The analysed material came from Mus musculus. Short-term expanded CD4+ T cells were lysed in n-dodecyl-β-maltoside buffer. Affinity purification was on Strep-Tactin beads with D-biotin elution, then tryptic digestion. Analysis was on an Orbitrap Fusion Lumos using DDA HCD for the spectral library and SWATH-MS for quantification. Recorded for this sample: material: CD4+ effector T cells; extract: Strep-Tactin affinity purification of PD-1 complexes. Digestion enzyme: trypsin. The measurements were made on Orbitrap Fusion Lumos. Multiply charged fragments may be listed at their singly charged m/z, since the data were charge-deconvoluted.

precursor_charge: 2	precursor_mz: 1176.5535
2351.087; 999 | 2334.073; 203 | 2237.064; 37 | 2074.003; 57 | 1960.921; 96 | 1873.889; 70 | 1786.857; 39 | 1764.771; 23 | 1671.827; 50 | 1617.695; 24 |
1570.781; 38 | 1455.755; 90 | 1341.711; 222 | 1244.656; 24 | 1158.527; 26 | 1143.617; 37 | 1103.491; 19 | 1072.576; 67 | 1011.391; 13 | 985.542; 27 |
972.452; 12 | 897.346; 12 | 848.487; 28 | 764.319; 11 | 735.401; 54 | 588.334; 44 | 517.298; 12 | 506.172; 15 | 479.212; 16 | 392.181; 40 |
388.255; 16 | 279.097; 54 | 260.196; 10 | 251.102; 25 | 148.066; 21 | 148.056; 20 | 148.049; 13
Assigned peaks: a2 (251.102), y2 (260.196), b2 (279.097), y3 (388.255), b3 (392.181), b4 (479.212), y4 (517.298), y5 (588.334), y6 (735.401), y7 (848.487), b8 (897.346), y18-NH3++ (972.452), y8 (985.542), b9 (1011.391), y9 (1072.576), b20++ (1103.491), y10 (1143.617), y11 (1244.656), y12 (1341.711), y13 (1455.755), y14 (1570.781), b15 (1617.695), y15 (1671.827), b16 (1764.771), y16 (1786.857), y17 (1873.889), y18 (1960.921), y19 (2074.003), y20 (2237.064)
Ranking:
  DYLSSDTDNPTASHLFAEQLK, 99%
PTMs: none | Calculated monoisotopic mass: 2351.0917 Da | Mass error: +0.3 ppm | Intensity explained: 49% | Bond coverage: 20 of 20 | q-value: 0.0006 | Protein's organism: Mus musculus | Observed mass: 2351.092 Da | Residues the ladder does not order: none